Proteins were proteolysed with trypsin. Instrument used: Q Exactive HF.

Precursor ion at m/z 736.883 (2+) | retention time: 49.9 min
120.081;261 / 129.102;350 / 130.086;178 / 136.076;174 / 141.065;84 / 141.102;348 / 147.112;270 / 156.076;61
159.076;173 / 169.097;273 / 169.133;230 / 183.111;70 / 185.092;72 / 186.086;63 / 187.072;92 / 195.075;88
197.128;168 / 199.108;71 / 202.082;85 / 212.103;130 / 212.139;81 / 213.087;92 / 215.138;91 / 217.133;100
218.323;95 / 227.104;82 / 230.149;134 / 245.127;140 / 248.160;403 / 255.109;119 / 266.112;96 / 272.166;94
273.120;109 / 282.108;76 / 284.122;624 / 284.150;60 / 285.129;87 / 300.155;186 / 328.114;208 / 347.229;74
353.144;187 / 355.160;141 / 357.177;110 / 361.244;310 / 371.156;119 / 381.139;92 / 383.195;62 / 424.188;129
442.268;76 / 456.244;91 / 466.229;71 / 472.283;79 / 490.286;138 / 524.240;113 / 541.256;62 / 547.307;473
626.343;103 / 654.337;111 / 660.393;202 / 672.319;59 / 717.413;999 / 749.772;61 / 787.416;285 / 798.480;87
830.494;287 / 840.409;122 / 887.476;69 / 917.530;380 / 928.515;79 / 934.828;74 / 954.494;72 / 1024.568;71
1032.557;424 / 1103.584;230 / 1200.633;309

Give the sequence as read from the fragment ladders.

From precursor m/z 736.883 and charge 2+, the neutral mass comes to 1471.751 Da.

y ladder, starting at 19.018 for water plus a proton, read from the C-terminus:
y1 147.112: +128.094 = K
y2 248.160: +101.048 = T
y3 361.244: +113.084 = L/I
y4 490.286: +129.042 = E
y5 547.307: +57.021 = G
y6 660.393: +113.086 = L/I
y7 717.413: +57.020 = G
y8 830.494: +113.081 = L/I
y9 917.530: +87.036 = S
y10 1032.557: +115.027 = D
y11 1103.584: +71.027 = A
y12 1200.633: +97.049 = P
Step from the last y ion to MH+: 272.13 = a gap, left open

Here is the b series, read from the N-terminus and starting from a proton (1.007):
b2 159.076: +158.069 = possibly A + S, or G + T
b3 273.120: +114.044 = N

These singly charged ions give only part of the sequence: [gap 158.069]NPADSLGLGELTK. L stands for leucine or isoleucine, which have the same mass.

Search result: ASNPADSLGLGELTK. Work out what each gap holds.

158.069: AS, 158.069 by calculation
The peptide's calculated mass is 1471.752 Da.

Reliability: near certain
Ion assignments: 147.11 = y1 | 248.16 = y2 | 361.24 = y3 | 490.29 = y4 | 547.31 = y5 | 660.39 = y6 | 717.41 = y7 | 830.49 = y8 | 917.53 = y9 | 1032.56 = y10 | 1103.58 = y11 | 1200.63 = y12 | 159.08 = b2 | 273.12 = b3 | 129.10 = y1-H2O | 130.09 = y1-NH3 | 230.15 = y2-H2O | 141.07 = b2-H2O | 255.11 = b3-H2O | 353.14 = b4-NH3 | 245.13 = a3 | 141.10 = internal PA-CO | 169.10 = internal PA | 187.07 = internal AD | 197.13 = internal LT-H2O | 202.08 = internal SN | 212.10 = internal NP | 215.14 = internal LT | 284.12 = internal PAD | 300.16 = internal LGE | 357.18 = internal GLGE | 371.16 = internal PADS